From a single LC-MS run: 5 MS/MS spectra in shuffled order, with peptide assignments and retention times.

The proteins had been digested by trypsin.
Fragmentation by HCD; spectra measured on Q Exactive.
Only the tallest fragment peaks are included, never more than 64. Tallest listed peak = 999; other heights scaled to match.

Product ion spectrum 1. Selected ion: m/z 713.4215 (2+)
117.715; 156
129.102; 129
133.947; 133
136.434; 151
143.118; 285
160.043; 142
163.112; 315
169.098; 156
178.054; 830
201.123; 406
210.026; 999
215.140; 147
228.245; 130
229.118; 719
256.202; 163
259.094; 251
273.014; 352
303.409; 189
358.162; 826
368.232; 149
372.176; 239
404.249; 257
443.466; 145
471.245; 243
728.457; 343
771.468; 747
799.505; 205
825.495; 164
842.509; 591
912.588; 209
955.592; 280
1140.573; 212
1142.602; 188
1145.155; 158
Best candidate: VEEILAPLR[Deamidated]ASVK
Probability: 90%
Fragment annotation:
* 129.10 = y1-H2O
* 201.12 = a2
* 229.12 = b2
* 358.16 = b3
* 372.18 = internal-EEI
* 404.25 = y4
* 471.25 = b4
* 771.47 = y7
* 842.51 = y8
* 955.59 = y9
Elution time: 51.4 minutes

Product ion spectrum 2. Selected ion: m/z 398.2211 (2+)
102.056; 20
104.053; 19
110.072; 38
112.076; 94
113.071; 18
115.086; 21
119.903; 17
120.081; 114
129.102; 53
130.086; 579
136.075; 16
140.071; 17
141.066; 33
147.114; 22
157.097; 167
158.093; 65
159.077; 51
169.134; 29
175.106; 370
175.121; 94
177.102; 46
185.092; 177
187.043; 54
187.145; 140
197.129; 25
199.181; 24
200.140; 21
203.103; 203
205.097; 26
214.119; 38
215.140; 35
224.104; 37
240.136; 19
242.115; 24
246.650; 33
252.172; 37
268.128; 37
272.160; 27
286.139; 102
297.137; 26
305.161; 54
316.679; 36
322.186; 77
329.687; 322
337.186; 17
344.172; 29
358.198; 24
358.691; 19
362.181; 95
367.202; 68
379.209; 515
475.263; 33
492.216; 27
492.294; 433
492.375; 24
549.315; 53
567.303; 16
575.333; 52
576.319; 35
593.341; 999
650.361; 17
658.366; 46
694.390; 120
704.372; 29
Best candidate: TTTLGFR
Probability: 99%
Fragment annotation:
* 120.08 = Imm-F
* 158.09 = y1-NH3
* 175.11 = a2
* 175.12 = y1
* 177.10 = internal-GF-CO
* 185.09 = b2-H2O
* 187.15 = internal-TL-CO
* 197.13 = internal-TL-H2O
* 203.10 = b2
* 205.10 = internal-GF
* 215.14 = internal-TL
* 246.65 = y4²⁺
* 272.16 = internal-TLG
* 286.14 = b3-H2O
* 305.16 = y2-NH3
* 322.19 = y2
* 362.18 = y3-NH3
* 379.21 = y3
* 475.26 = y4-NH3
* 492.29 = y4
* 575.33 = y5-H2O
* 576.32 = y5-NH3
* 593.34 = y5
* 694.39 = y6
Elution time: 36.4 minutes

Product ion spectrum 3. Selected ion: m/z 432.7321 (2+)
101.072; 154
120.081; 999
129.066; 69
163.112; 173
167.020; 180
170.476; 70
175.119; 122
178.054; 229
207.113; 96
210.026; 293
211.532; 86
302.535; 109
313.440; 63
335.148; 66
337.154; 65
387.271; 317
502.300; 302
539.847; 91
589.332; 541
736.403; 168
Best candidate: GAFSN[Deamidated]VLR
Probability: 99%
Fragment annotation:
* 101.07 = a2
* 120.08 = Imm-F
* 129.07 = b2
* 175.12 = y1
* 387.27 = y3
* 502.30 = y4
* 589.33 = y5
* 736.40 = y6
Elution time: 44.1 minutes

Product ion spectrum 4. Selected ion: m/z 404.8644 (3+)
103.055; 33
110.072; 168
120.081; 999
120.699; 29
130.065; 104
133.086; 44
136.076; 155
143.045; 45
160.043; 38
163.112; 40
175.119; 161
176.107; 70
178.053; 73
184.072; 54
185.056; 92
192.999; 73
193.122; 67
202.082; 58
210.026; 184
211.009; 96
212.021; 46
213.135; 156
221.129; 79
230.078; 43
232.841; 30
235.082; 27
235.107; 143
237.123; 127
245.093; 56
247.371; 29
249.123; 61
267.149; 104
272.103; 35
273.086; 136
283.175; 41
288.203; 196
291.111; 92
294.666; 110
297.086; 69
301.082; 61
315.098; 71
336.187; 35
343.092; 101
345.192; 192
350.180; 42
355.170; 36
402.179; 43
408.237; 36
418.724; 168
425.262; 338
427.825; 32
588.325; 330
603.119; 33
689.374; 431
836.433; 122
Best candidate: NDFFTYHIR
Probability: 99%
Fragment annotation:
* 110.07 = Imm-H
* 120.08 = Imm-F
* 136.08 = Imm-Y
* 175.12 = y1
* 202.08 = a2
* 213.14 = y3²⁺
* 221.13 = internal-FT-CO
* 230.08 = b2
* 249.12 = internal-FT
* 288.20 = y2
* 294.67 = y4²⁺
* 336.19 = y5-H2O²⁺
* 345.19 = y5²⁺
* 402.18 = internal-TYH
* 408.24 = y3-NH3
* 418.72 = y6²⁺
* 425.26 = y3
* 588.33 = y4
* 689.37 = y5
Elution time: 43.5 minutes

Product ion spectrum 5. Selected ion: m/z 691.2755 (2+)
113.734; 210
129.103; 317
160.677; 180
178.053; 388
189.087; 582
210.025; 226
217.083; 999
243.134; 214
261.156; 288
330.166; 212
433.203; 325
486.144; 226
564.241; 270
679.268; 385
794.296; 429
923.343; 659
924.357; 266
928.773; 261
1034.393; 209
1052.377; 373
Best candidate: SELEEN[Deamidated]DMGDNK
Probability: 99%
Fragment annotation:
* 129.10 = y1-H2O
* 189.09 = a2
* 217.08 = b2
* 243.13 = internal-EL
* 261.16 = y2
* 330.17 = b3
* 433.20 = y4
* 564.24 = y5
* 679.27 = y6
* 794.30 = y7
* 923.34 = y8
* 1052.38 = y9
Elution time: 31.4 minutes